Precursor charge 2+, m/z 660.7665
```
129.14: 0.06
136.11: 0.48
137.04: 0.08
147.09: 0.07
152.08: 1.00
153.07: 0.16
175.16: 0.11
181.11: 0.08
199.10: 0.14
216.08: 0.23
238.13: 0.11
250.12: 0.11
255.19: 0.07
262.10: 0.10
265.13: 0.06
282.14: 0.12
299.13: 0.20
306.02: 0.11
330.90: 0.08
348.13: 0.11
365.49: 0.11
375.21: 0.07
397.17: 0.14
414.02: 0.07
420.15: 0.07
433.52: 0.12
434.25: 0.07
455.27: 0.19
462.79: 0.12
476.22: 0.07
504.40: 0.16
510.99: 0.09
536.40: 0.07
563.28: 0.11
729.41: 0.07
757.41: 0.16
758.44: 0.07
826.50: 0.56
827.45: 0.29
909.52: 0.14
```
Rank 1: SQT[Phospho]PS[Phospho]PSTLSR 0.95
PTMs: phosphorylation on T3 and phosphorylation on S5 | Chemical formula: C47H83N15O25P2 | Calculated monoisotopic mass: 1319.5160 Da | Backbone bonds with an ion: 7 of 10 | Protein: Ral GTPase-activating protein subunit alpha-1 (Ralgapa1, Q6GYP7) | Position in protein: 999-1009 | Taxon: Mus musculus | Observed mass: 1319.518 Da | Stretches of unproven order: S1-Q2, P4-S5, S7-T8
Matched peaks: 175.16 (y1+), 262.10 (y2+), 375.21 (y3+), 563.28 (y5+), 282.14 (y5++), 330.90 (y6++), 462.79 (y8++), 216.08 (b2+), 397.17 (b3+), 729.41 (y7-H3PO4+), 365.49 (y7-H3PO4++), 826.50 (y8-H3PO4+), 504.40 (y9-H3PO4++), 199.10 (b2-NH3+), 299.13 (b3-H3PO4+)

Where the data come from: In terms of species, the sample is from Mus musculus. Source instrument: Orbitrap Fusion Lumos. Fragments were measured at unit resolution, so match them within 0.5 m/z.